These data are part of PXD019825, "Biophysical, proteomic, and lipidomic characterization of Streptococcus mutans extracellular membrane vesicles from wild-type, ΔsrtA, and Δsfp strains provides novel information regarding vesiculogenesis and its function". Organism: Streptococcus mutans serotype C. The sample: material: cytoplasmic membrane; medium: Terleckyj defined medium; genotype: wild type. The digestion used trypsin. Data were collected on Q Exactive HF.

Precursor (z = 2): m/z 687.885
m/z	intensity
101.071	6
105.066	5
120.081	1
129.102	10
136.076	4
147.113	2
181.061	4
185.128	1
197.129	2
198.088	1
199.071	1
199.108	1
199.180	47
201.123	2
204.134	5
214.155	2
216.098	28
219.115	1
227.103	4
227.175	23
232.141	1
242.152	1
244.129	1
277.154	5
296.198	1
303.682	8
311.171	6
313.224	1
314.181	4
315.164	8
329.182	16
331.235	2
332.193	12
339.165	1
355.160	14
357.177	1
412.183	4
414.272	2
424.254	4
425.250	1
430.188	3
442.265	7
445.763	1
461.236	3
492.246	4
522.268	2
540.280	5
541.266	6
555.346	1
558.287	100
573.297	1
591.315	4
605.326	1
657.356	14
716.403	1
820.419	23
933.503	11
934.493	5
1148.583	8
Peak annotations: [(147.11, "y1"), (204.13, "y2"), (332.19, "y3"), (461.24, "y4"), (558.29, "y5"), (657.36, "y6"), (329.18, "y6++"), (820.42, "y7"), (933.50, "y8"), (1148.58, "y10"), (227.18, "b2"), (442.27, "b4"), (555.35, "b5"), (129.10, "y1-H2O"), (314.18, "y3-H2O"), (315.16, "y3-NH3"), (540.28, "y5-H2O"), (541.27, "y5-NH3"), (296.20, "b3-H2O"), (424.25, "b4-H2O"), (199.18, "a2"), (414.27, "a4"), (197.13, "int VP"), (198.09, "int SQ-H2O"), (199.11, "int PE-CO"), (201.12, "int IS"), (214.16, "int QI-CO"), (216.10, "int SQ"), (227.10, "int PE"), (242.15, "int QI"), (277.15, "int IY"), (355.16, "int PEQ"), (412.18, "int PEQG"), (492.25, "int SQIY"), (101.07, "imm Q"), (136.08, "imm Y")]
Candidate peptides:
  IISQIYVPEQGK, probability 99%
PTMs: none
Chemical formula: C63H103N15O19
Matched intensity: 88%
Cleavages seen: 9 of 11
Protein: ABC transporter ATP-binding protein (rgpDc, O82876)
Position in protein: 76-87
Species: Streptococcus mutans
Observed mass: 1373.755 Da
Stretches of unproven order: S3-Q4